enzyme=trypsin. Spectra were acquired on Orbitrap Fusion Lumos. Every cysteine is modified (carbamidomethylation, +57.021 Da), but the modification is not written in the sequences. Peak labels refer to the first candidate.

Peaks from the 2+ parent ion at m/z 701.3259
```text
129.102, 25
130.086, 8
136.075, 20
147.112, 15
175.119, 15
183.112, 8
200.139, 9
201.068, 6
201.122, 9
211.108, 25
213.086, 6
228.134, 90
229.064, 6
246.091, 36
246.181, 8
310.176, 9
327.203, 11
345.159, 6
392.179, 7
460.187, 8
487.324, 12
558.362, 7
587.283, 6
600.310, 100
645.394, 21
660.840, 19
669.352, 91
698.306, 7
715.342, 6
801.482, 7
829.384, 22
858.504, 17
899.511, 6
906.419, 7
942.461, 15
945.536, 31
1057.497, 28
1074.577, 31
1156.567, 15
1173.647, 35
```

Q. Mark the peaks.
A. {"175.119": "y1", "229.064": "b2-NH3", "246.091": "b2", "345.159": "b3", "460.187": "b4", "600.310": "y6", "698.306": "y7-NH3", "715.342": "y7", "829.384": "y8", "942.461": "y9", "1057.497": "y10", "1156.567": "y11"}

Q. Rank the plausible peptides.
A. MNVDINDPGAAER (very high, 99%)

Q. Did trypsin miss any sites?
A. None.

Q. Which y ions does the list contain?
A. y1, y6, y7, y8, y9, y10 and y11.